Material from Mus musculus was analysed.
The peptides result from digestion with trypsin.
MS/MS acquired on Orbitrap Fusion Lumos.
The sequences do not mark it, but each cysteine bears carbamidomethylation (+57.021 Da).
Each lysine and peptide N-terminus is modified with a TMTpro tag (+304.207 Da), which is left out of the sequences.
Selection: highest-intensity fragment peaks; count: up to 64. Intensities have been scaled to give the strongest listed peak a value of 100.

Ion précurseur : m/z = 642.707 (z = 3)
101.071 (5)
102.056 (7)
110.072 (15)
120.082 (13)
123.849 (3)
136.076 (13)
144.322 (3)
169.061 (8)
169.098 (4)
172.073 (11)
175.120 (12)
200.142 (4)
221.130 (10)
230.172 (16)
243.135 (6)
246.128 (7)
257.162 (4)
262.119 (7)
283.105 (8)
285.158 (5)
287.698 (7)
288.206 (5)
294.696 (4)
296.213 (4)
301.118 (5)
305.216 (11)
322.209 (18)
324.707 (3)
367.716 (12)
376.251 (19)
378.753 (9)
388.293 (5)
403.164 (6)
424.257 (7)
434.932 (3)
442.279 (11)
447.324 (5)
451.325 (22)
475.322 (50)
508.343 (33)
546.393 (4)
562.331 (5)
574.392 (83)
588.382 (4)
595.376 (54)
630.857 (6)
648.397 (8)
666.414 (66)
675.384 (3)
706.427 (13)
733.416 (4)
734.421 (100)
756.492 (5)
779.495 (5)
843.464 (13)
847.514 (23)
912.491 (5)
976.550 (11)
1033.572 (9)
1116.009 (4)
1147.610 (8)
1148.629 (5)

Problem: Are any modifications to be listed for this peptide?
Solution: No.

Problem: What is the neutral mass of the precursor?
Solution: Subtract 1.00728 from the m/z and multiply the result by 3: 1925.099 Da.

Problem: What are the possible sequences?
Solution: AVVCIEGNIASGK [0.99]

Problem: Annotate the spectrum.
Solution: 734.421 = b4, 574.392 = b3, 666.414 = y4, 595.376 = y3, 475.322 = b2, 508.343 = y2, 847.514 = b5, 451.325 = y1, 376.251 = b1, 706.427 = a4, 305.216 = tag ion, 172.073 = GN internal, 976.550 = b6, 1033.572 = b7, 1147.610 = b8, 283.105 = EGN-H2O internal, 648.397 = y4-H2O, 102.056 = imm E, 243.135 = IE internal, 403.164 = CIE internal, 285.158 = GNI internal, 301.118 = EGN internal, 779.495 = y5, 447.324 = a2, 546.393 = a3, 324.707 = y4-H2O^2